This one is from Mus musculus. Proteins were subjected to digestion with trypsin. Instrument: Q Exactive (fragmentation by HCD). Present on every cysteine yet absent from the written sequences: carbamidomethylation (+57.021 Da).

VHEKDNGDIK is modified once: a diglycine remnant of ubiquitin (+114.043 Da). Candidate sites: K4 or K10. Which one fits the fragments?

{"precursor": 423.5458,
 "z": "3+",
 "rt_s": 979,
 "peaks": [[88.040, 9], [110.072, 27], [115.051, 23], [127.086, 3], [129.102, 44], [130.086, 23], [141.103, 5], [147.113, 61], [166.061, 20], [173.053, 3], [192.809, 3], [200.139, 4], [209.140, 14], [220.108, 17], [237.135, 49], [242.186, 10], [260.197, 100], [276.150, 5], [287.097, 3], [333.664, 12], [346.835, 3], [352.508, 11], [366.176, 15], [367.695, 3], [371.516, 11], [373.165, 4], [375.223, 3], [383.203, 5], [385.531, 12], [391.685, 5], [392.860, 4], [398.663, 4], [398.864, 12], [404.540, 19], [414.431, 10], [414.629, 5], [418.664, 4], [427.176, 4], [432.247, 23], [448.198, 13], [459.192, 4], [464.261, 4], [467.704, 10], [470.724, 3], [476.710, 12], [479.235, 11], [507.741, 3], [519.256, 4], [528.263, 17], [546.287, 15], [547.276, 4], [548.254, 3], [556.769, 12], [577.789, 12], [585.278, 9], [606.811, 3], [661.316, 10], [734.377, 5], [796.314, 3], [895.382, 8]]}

On the basis of y1 at 147.113, y2 at 260.197 and y4 at 432.247, the site that fits is K4, not K10. The site of modification is K4; the peptide is VHEK(gg)DNGDIK.

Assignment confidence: 99%
Explained peaks:
- immonium D, 88.040
- immonium H, 110.072
- y1-H2O, 129.102
- y1-NH3, 130.086
- y1, 147.113
- a2, 209.140
- b2, 237.135
- y2-H2O, 242.186
- y2, 260.197
- int(DNG), 287.097
- b3, 366.176
- y3, 375.223
- y4, 432.247
- y8-H2O(2+), 507.741
- y5, 546.287
- y9(2+), 585.278
- y6, 661.316